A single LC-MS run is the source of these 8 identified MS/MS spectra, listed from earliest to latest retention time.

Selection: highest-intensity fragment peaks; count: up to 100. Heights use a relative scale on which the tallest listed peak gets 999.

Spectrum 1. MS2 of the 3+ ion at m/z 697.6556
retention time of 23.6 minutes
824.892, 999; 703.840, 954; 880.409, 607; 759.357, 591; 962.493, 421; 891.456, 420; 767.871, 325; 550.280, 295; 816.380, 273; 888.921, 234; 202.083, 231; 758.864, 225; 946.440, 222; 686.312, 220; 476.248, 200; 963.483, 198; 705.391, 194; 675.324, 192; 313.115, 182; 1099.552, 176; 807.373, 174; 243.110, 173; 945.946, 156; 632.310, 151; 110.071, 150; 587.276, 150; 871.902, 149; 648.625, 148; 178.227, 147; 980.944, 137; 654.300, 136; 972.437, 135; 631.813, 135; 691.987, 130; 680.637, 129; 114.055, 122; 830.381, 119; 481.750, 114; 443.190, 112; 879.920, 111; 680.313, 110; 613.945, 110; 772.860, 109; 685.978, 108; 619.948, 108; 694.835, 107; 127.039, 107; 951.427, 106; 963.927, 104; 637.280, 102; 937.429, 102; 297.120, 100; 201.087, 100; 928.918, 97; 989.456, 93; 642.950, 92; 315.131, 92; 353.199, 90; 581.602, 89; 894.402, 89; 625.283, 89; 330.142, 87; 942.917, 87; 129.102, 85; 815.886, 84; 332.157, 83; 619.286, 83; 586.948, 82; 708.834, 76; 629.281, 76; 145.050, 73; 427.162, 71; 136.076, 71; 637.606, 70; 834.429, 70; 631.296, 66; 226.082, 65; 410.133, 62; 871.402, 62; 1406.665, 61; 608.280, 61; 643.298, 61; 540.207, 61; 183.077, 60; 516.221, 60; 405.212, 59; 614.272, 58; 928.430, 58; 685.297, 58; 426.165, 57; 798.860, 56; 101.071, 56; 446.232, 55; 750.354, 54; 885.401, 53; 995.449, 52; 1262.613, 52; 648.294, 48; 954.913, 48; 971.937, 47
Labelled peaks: 405.212 = y3+ +RTE | 476.248 = y4+ +A | 705.391 = y6+ +TK | 353.199 = y6++ | 834.429 = y7+ +E | 891.456 = y8+ +G | 446.232 = y8++ | 962.493 = y9+ +A | 481.750 = y9++ | 1099.552 = y10+ +H | 550.280 = y10++ | 1262.613 = y11+ +Y | 631.813 = y11++ | 675.324 = y12++ +S | 1406.665 = y13+ +G | 703.840 = y13++ | 767.871 = y14++ +Q | 824.892 = y15++ +N | 888.921 = y16++ +Q | 945.946 = y17++ +N | 989.456 = y18++ +S | 114.055 = b1+ +[+42.0106]-A | 201.087 = b2+ +S | 315.131 = b3+ +N | 443.190 = b4+ +Q | 685.297 = b6+ +NQ | 694.835 = y13-H2O++ | 758.864 = y14-H2O++ | 759.357 = y14-NH3++ | 815.886 = y15-H2O++ | 816.380 = y15-NH3++ | 879.920 = y16-H2O++ | 880.409 = y16-NH3++ | 937.429 = y17-NH3++ | 980.944 = y18-NH3++ | 183.077 = b2-H2O+ | 297.120 = b3-H2O+ | 426.165 = b4-NH3+ | 540.207 = b5-NH3+ | 691.987 = precursor-NH3+++ | 202.083 = SN internal | 243.110 = NQ internal | 330.142 = SNQ internal | 101.071 = Imm-Q | 110.071 = Imm-H | 136.076 = Imm-Y | 632.310 = y11++ M+1 | 946.440 = y17++ M+1
Peptide: [+42.0106]-ASNQNQGSYHAGETKARTE - 0.99
Formula: C84H131N29O34; Precursor error: +1.7 ppm

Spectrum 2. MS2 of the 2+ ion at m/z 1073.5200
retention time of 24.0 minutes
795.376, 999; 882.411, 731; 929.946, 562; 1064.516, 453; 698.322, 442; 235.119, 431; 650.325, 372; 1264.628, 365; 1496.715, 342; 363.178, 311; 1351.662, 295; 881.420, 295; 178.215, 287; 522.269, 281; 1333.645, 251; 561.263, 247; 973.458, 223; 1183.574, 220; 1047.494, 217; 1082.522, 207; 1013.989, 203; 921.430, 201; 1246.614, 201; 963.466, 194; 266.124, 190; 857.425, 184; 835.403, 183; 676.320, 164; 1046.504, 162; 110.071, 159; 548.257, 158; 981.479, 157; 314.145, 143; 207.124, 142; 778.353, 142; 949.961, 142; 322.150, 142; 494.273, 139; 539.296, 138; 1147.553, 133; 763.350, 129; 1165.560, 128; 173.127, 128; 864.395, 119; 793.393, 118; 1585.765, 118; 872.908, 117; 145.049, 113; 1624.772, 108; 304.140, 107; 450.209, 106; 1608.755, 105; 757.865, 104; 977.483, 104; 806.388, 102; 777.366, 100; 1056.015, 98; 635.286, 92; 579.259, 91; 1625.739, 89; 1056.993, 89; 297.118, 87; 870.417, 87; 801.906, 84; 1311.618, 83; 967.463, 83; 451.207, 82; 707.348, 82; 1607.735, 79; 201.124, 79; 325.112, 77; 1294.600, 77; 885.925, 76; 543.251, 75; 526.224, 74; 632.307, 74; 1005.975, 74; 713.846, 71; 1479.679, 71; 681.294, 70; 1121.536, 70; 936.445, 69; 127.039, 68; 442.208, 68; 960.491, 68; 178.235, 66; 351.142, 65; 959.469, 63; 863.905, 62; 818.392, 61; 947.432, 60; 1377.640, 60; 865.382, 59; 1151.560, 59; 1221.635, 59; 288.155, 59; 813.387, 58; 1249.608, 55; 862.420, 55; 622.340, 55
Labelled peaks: 561.263 = y5+ | 698.322 = y6+ +H | 795.376 = y7+ +P | 882.411 = y8+ +S | 981.479 = y9+ +V | 1082.522 = y10+ +T | 1183.574 = y11+ +T | 1311.618 = y12+ +Q | 1496.715 = y14+ +GQ | 1624.772 = y15+ +Q | 881.420 = y16++ +H | 929.946 = y17++ +P | 973.458 = y18++ +S | 201.124 = b2+ +TV | 288.155 = b3+ +S | 522.269 = b5+ +PH | 650.325 = b6+ +Q | 707.348 = b7+ +G | 835.403 = b8+ +Q | 963.466 = b9+ +Q | 1064.516 = b10+ +T | 1165.560 = b11+ +T | 1264.628 = b12+ +V | 1351.662 = b13+ +S | 1585.765 = b15+ +PH | 793.393 = b15++ | 857.425 = b16++ +Q | 885.925 = b17++ +G | 949.961 = b18++ +Q | 1013.989 = b19++ +Q | 543.251 = y5-H2O+ | 681.294 = y6-NH3+ | 777.366 = y7-H2O+ | 778.353 = y7-NH3+ | 864.395 = y8-H2O+ | 865.382 = y8-NH3+ | 1294.600 = y12-NH3+ | 1479.679 = y14-NH3+ | 1607.735 = y15-NH3+ | 872.908 = y16-NH3++ | 921.430 = y17-NH3++ | 1046.504 = b10-H2O+ | 1047.494 = b10-NH3+ | 1147.553 = b11-H2O+ | 1246.614 = b12-H2O+ | 1333.645 = b13-H2O+ | 173.127 = a2+ | 494.273 = a5+ | 207.124 = PH-CO internal | 235.119 = PH internal | 266.124 = HQ internal | 304.140 = SPH-H2O internal | 314.145 = QGQ internal | 322.150 = SPH internal | 363.178 = PHQ internal | 442.208 = QGQQ internal | 450.209 = SPHQ internal | 451.207 = HQGQ internal | 548.257 = PHQGQ internal | 676.320 = PHQGQQ internal | 110.071 = Imm-H
Peptide: TVSPHQGQQTTVSPHQGQQT - 0.99
Formula: C88H140N30O33; Precursor error: +2.6 ppm

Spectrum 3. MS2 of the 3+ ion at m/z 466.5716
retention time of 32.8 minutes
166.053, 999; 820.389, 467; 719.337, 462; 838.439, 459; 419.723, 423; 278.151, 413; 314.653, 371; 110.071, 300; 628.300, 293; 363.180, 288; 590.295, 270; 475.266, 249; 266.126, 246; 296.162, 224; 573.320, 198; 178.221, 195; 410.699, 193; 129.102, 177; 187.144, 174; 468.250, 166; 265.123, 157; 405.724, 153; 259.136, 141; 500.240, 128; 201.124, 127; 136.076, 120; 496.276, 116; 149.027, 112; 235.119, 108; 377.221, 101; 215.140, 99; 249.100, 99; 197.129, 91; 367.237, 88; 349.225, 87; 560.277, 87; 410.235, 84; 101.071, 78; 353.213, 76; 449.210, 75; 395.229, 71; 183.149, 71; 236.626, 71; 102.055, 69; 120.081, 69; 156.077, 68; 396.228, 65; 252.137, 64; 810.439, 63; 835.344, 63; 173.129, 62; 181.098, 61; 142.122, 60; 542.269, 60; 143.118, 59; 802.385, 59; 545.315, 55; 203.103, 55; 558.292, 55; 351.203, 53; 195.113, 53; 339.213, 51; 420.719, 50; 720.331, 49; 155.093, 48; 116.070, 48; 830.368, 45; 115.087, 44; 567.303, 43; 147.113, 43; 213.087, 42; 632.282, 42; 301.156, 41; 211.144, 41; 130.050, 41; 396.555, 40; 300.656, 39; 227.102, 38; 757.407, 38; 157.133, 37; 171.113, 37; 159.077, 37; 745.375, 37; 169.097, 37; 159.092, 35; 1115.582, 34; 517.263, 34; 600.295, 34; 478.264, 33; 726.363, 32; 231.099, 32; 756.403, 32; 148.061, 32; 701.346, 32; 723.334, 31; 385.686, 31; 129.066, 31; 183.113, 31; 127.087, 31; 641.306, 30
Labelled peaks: 166.053 = y1+ +M[+15.9949] | 265.123 = y2+ +V | 560.277 = y5+ +PPT | 266.126 = b2+ +HQ | 363.180 = b3+ +P | 500.240 = b4+ +H | 628.300 = b5+ +Q | 314.653 = b5++ | 838.439 = b7+ +PL | 419.723 = b7++ | 468.250 = b8++ +P | 567.303 = b10++ +PT | 102.055 = y1-CH4SO+ | 201.124 = y2-CH4SO+ | 496.276 = y5-CH4SO+ | 542.269 = y5-H2O+ | 249.100 = b2-NH3+ | 1115.582 = b10-H2O+ | 558.292 = b10-H2O++ | 810.439 = a7+ | 278.151 = PPT-H2O internal | 296.162 = PPT internal | 395.229 = PPTV internal | 573.320 = PHQPL internal | 101.071 = Imm-Q | 110.071 = Imm-H
Peptide: HQPHQPLPPTVM[+15.9949] - 0.99
Formula: C62H96N18O17S; Precursor error: +0.6 ppm; Taxon: Bos taurus

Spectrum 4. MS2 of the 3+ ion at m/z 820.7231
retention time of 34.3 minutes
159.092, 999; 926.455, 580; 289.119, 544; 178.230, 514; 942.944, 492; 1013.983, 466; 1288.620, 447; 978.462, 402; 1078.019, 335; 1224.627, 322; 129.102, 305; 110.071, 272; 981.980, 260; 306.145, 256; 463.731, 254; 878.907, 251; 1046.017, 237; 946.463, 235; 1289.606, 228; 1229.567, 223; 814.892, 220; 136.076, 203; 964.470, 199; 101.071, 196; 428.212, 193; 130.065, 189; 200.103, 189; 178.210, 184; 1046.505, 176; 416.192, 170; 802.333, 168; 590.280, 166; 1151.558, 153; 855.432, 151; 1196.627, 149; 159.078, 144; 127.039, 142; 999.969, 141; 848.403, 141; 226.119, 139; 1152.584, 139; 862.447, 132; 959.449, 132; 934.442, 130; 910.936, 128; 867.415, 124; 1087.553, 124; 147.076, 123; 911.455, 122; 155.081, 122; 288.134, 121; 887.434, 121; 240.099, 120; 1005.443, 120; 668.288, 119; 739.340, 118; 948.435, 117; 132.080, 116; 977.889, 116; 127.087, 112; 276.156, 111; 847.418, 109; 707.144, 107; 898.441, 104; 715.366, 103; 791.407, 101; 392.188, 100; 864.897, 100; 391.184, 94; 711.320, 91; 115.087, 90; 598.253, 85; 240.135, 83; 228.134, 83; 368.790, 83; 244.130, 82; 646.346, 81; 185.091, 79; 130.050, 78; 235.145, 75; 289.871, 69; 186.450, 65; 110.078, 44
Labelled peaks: 306.145 = y2+ +WT | 887.434 = y17++ | 964.470 = y19++ +GP | 590.280 = b5+ | 428.212 = b8++ +PPA | 926.455 = b9+ +A | 463.731 = b9++ | 1151.558 = b12+ +PGA | 1288.620 = b13+ +H | 814.892 = b16++ +PEN | 878.907 = b17++ +Q | 942.944 = b18++ +Q | 978.462 = b19++ +A | 1013.983 = b20++ +A | 1078.019 = b21++ +Q | 288.134 = y2-H2O+ | 416.192 = y3-H2O+ | 1224.627 = b13-CH4SO+ | 934.442 = b18-NH3++ | 127.087 = GP-CO internal | 155.081 = GP internal | 200.103 = QA internal | 226.119 = APG internal | 240.135 = PAA internal | 101.071 = Imm-Q | 110.071 = Imm-H | 159.092 = Imm-W
Peptide: TRQM[+15.9949]GPPAAPGAHPENQQAAQWT - 0.99
Formula: C104H158N34O34S; Precursor error: +3.0 ppm

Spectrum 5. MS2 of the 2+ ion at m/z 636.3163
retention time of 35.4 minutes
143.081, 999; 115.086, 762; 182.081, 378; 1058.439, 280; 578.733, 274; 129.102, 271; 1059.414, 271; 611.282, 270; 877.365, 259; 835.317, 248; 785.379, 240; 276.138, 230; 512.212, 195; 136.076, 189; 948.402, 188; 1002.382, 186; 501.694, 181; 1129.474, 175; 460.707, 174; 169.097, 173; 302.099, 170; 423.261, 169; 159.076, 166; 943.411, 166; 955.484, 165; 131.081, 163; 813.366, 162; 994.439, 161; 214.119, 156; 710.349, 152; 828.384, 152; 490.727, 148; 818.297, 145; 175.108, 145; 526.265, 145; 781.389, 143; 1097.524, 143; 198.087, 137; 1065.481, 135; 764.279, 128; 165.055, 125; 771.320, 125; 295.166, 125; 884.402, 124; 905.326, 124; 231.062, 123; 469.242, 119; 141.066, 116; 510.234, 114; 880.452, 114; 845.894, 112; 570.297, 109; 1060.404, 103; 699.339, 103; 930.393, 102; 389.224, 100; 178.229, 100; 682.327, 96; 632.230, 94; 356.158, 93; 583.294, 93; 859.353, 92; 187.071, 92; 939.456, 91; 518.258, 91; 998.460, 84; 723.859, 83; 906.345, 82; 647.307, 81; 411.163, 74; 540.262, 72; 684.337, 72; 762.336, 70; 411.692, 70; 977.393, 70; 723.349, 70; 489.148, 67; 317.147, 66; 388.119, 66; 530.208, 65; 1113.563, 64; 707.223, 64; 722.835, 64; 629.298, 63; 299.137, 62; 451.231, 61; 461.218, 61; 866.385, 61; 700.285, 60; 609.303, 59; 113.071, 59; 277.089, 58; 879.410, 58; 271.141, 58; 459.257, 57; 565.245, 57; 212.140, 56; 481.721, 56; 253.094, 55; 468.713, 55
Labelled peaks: 175.108 = y2+ +VG | 526.265 = y5+ +HDV | 684.337 = y7+ +GT | 785.379 = y8+ +T | 955.484 = y10+ +GI | 1113.563 = y12+ +GT | 159.076 = b2+ +GT | 317.147 = b4+ +GT | 998.460 = b11+ | 1097.524 = b12+ +V | 609.303 = y6-H2O+ | 880.452 = y9-H2O+ | 141.066 = b2-H2O+ | 198.087 = b3-H2O+ | 299.137 = b4-H2O+ | 356.158 = b5-H2O+ | 469.242 = b6-H2O+ | 570.297 = b7-H2O+ | 490.727 = b11-H2O++ | 540.262 = b12-H2O++ | 131.081 = a2+
Peptide: GTGTGITGTHDVVG - 0.99
Formula: C52H86N16O21; Precursor error: +2.1 ppm

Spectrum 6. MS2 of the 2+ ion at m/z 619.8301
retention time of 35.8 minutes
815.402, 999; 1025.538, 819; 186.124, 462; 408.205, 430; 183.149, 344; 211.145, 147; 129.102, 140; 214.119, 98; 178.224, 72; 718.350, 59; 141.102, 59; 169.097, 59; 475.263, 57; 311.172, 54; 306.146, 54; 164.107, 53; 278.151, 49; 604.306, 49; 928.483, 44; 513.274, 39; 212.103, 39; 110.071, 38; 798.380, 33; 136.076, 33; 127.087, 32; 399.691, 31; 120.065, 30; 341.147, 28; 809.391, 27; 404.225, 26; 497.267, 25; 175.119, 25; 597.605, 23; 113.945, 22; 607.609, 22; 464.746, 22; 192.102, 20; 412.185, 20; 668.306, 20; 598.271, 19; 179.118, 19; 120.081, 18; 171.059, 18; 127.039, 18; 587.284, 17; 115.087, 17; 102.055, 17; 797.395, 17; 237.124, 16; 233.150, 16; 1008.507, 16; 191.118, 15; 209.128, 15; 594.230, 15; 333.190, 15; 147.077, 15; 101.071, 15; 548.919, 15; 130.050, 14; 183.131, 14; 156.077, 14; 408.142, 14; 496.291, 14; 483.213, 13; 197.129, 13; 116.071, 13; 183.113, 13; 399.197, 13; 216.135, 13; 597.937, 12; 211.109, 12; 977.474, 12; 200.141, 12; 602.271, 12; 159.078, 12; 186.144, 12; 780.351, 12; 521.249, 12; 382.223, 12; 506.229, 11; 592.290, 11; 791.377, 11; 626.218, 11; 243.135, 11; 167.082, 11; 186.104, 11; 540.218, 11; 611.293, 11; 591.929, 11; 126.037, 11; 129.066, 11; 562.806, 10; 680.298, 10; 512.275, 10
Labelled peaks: 175.119 = y1+ +R | 333.190 = y3+ +GT | 404.225 = y4+ +A | 475.263 = y5+ +A | 604.306 = y6+ +E | 718.350 = y7+ +N | 815.402 = y8+ +P | 408.205 = y8++ | 928.483 = y9+ +I | 464.746 = y9++ | 1025.538 = y10+ +P | 513.274 = y10++ | 562.806 = y11++ +V | 214.119 = b2+ +NV | 311.172 = b3+ +P | 587.284 = y6-NH3+ | 797.395 = y8-H2O+ | 798.380 = y8-NH3+ | 399.197 = y8-H2O++ | 399.691 = y8-NH3++ | 1008.507 = y10-NH3+ | 186.124 = a2+ | 101.071 = AG-CO internal | 129.066 = AG internal | 159.078 = GT internal | 183.149 = PI-CO internal | 197.129 = VP internal | 211.145 = PI internal | 212.103 = PN internal | 341.147 = PNE internal | 412.185 = PNEA internal | 102.055 = Imm-E
Peptide: NVPIPNEAAGTR - 0.99
Formula: C52H87N17O18; Precursor error: +3.3 ppm; Taxon: Hordeum vulgare

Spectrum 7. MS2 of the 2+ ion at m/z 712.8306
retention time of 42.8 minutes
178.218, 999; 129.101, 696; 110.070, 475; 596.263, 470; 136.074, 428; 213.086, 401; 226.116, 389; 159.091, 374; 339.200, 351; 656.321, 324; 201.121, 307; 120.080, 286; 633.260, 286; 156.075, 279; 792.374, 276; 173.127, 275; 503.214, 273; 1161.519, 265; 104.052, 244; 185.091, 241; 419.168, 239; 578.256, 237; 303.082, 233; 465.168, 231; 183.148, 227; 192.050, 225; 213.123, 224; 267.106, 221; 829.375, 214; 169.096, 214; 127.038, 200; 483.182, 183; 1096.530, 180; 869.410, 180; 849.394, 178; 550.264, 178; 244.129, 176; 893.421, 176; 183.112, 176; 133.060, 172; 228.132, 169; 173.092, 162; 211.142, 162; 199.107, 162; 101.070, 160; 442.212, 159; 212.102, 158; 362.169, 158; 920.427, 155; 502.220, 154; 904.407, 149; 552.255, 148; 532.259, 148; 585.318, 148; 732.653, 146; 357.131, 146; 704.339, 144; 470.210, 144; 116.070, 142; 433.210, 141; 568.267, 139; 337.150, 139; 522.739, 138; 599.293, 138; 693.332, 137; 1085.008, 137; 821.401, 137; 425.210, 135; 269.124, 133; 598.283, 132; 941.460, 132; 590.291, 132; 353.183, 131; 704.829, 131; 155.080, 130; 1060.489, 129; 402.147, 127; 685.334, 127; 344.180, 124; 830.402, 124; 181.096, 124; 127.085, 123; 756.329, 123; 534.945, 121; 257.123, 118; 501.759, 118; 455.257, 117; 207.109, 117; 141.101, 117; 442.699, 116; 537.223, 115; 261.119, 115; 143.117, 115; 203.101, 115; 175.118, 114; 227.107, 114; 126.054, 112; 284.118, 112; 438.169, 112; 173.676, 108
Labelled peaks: 133.060 = y2+ +GG | 633.260 = y8+ | 829.375 = y10+ +PV | 267.106 = b2+ +EH | 483.182 = b4+ +TD | 596.263 = b5+ +L | 693.332 = b6+ +P | 792.374 = b7+ +V | 849.394 = b8+ +G | 425.210 = b8++ | 465.168 = b4-H2O+ | 578.256 = b5-H2O+ | 568.267 = a5+ | 104.052 = Imm-M | 110.070 = Imm-H
Peptide: EHTDLPVGPTGGMGG - 0.98
Formula: C59H93N17O22S; Precursor error: +4.5 ppm

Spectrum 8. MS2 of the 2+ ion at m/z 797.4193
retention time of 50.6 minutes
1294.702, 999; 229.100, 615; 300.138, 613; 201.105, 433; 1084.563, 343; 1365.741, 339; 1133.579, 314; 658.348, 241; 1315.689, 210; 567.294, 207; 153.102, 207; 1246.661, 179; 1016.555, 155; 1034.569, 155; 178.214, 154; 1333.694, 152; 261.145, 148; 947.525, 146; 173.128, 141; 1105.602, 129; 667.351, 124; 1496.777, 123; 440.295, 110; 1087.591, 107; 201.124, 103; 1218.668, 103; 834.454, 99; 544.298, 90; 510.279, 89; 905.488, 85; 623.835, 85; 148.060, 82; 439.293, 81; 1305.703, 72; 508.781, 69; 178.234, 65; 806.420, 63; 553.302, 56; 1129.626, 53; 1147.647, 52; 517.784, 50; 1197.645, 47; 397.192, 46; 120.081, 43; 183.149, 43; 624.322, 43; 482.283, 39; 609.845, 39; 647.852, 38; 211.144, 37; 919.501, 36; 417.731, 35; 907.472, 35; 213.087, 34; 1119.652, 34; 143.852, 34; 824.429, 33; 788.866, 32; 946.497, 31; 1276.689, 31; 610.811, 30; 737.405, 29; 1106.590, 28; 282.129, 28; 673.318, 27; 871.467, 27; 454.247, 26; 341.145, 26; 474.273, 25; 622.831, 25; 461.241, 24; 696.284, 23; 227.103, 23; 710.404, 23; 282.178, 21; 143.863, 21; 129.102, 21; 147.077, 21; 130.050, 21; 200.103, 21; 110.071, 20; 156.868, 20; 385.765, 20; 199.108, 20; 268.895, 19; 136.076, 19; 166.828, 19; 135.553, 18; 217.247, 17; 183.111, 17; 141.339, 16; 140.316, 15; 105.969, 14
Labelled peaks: 148.060 = y1+ +E | 261.145 = y2+ +I | 1084.563 = y10+ | 1197.645 = y11+ +L | 1294.702 = y12+ +P | 647.852 = y12++ | 1365.741 = y13+ +A | 1496.777 = y14+ +M | 229.100 = b2+ +PM | 300.138 = b3+ +A | 397.192 = b4+ +P | 510.279 = b5+ +L | 454.247 = b9++ | 1133.579 = b11+ +PE | 567.294 = b11++ | 1246.661 = b12+ +I | 623.835 = b12++ | 1333.694 = b13+ +S | 667.351 = b13++ | 130.050 = y1-H2O+ | 1276.689 = y12-H2O+ | 282.129 = b3-H2O+ | 1315.689 = b13-H2O+ | 658.348 = b13-H2O++ | 201.105 = a2+ | 482.283 = a5+ | 1218.668 = a12+ | 1305.703 = a13+ | 173.128 = IS-CO internal | 183.111 = IS-H2O internal | 183.149 = PL-CO internal | 199.108 = PE-CO internal | 201.124 = IS internal | 211.144 = PL internal | 227.103 = PE internal
Peptide: PMAPLPRSGPEISIE - 0.99
Formula: C70H116N18O22S; Precursor error: +0.5 ppm

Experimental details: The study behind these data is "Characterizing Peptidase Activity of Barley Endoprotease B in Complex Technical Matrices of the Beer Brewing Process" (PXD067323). The study covers Hordeum vulgare subsp. vulgare and Komagataella phaffii. These peptides were analyzed without prior protease digestion. Data were collected with HCD fragmentation on Orbitrap Fusion Lumos.